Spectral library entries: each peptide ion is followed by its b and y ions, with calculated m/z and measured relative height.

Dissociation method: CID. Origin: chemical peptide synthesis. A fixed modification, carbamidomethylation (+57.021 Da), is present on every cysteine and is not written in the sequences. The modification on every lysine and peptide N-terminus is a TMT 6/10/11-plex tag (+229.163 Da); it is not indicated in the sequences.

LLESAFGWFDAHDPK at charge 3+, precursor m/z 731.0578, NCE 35
- (343.25, 0.03) (b1)
- (363.21, 0.09) (y4²⁺)
- (376.28, 0.07) (y1)
- (398.73, 0.08) (y5²⁺)
- (456.34, 0.06) (b2)
- (473.33, 1.00) (y2)
- (529.78, 0.05) (y7²⁺)
- (585.38, 0.05) (b3)
- (588.36, 0.16) (y3)
- (622.82, 0.02) (y8²⁺)
- (651.33, 0.03) (y9²⁺)
- (672.41, 0.02) (b4)
- (724.86, 0.06) (y10²⁺)
- (743.45, 0.06) (b5)
- (796.45, 0.04) (y5)
- (802.41, 0.13) (b12²⁺)
- (803.90, 0.06) (y12²⁺)
- (859.92, 0.79) (b13²⁺)
- (868.42, 0.02) (y13²⁺)
- (890.52, 0.08) (b6)
- (911.48, 0.05) (y6)
- (924.96, 0.03) (y14²⁺)
- (947.54, 0.13) (b7)
- (1058.55, 0.02) (y7)
- (1133.62, 0.06) (b8)
- (1280.69, 0.03) (b9)
- (1395.71, 0.09) (b10)
- (1466.75, 0.10) (b11)

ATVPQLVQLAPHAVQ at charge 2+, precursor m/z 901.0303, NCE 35
- (301.21, 0.03) (b1)
- (402.26, 0.05) (b2)
- (454.24, 0.02) (y4)
- (501.32, 0.18) (b3)
- (551.29, 0.25) (y5)
- (622.33, 0.06) (y6)
- (726.43, 0.05) (b5)
- (735.41, 0.03) (y7)
- (742.94, 0.36) (b12²⁺)
- (778.46, 0.65) (b13²⁺)
- (828.00, 1.00) (b14²⁺)
- (839.52, 0.08) (b6)
- (863.47, 0.04) (y8)
- (938.59, 0.17) (b7)
- (962.54, 0.02) (y9)
- (1066.65, 0.13) (b8)
- (1179.73, 0.25) (b9)
- (1250.77, 0.92) (b10)
- (1300.74, 0.13) (y12)
- (1500.85, 0.01) (y14)

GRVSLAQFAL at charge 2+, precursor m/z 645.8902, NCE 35
- (350.21, 0.01) (y3)
- (371.74, 0.01) (b5²⁺)
- (407.26, 0.03) (b6²⁺)
- (443.29, 0.02) (b2)
- (471.29, 0.44) (b7²⁺)
- (544.82, 0.76) (b8²⁺)
- (580.34, 1.00) (b9²⁺)
- (629.39, 0.01) (b4)
- (742.48, 0.02) (b5)
- (813.51, 0.06) (b6)
- (941.57, 0.15) (b7)
- (1088.64, 0.03) (b8)

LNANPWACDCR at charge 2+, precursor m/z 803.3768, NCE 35
- (335.15, 0.80) (y2)
- (343.25, 0.12) (b1)
- (450.18, 0.02) (y3)
- (457.30, 0.19) (b2)
- (528.33, 0.16) (b3)
- (610.21, 0.06) (y4)
- (642.38, 0.73) (b4)
- (681.24, 0.11) (y5)
- (739.43, 0.07) (b5)
- (867.32, 0.06) (y6)
- (925.51, 0.19) (b6)
- (964.38, 0.60) (y7)
- (996.55, 0.22) (b7)
- (1078.42, 0.18) (y8)
- (1149.46, 0.11) (y9)
- (1156.58, 0.06) (b8)
- (1263.50, 0.28) (y10)
- (1271.60, 1.00) (b9)
- (1431.63, 0.05) (b10)

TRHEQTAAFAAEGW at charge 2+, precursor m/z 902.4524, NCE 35
- (462.20, 0.02) (y4)
- (487.32, 0.03) (b2)
- (527.29, 0.15) (b7²⁺)
- (533.24, 0.01) (y5)
- (562.80, 0.38) (b8²⁺)
- (624.38, 0.03) (b3)
- (636.34, 0.50) (b9²⁺)
- (671.86, 0.76) (b10²⁺)
- (680.30, 0.03) (y6)
- (707.38, 0.65) (b11²⁺)
- (751.34, 0.02) (y7)
- (753.42, 0.08) (b4)
- (771.90, 1.00) (b12²⁺)
- (800.41, 0.53) (b13²⁺)
- (881.48, 0.06) (b5)
- (982.53, 0.03) (b6)
- (1051.48, 0.01) (y10)
- (1053.56, 0.09) (b7)
- (1124.60, 0.17) (b8)
- (1271.67, 0.11) (b9)
- (1317.59, 0.02) (y12)
- (1342.71, 0.07) (b10)
- (1413.74, 0.04) (b11)
- (1473.69, 0.01) (y13)

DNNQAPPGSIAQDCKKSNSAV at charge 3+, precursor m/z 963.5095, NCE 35
- (345.20, 0.05) (b1)
- (459.24, 0.02) (b2)
- (573.28, 0.07) (b3)
- (596.38, 0.01) (y7²⁺)
- (676.39, 0.43) (y8²⁺)
- (701.34, 0.29) (b4)
- (733.91, 0.04) (y9²⁺)
- (772.38, 0.54) (b5)
- (797.93, 0.07) (y10²⁺)
- (833.45, 0.15) (y11²⁺)
- (834.49, 0.06) (y6)
- (869.43, 0.03) (b6)
- (890.00, 0.06) (y12²⁺)
- (933.51, 0.05) (y13²⁺)
- (1010.55, 0.12) (y15²⁺)
- (1023.51, 0.01) (b8)
- (1028.02, 0.03) (b15²⁺)
- (1059.07, 1.00) (y16²⁺)
- (1094.59, 0.19) (y17²⁺)
- (1110.54, 0.03) (b9)
- (1158.62, 0.02) (y18²⁺)
- (1191.75, 0.02) (y7)
- (1206.65, 0.02) (b16²⁺)
- (1215.64, 0.03) (y19²⁺)
- (1223.62, 0.03) (b10)
- (1272.67, 0.08) (y20²⁺)
- (1294.66, 0.04) (b11)
- (1350.70, 0.02) (b19²⁺)
- (1351.78, 0.06) (y8)
- (1422.72, 0.02) (b12)
- (1466.80, 0.03) (y9)
- (1537.74, 0.11) (b13)
- (1594.86, 0.02) (y10)
- (1665.90, 0.03) (y11)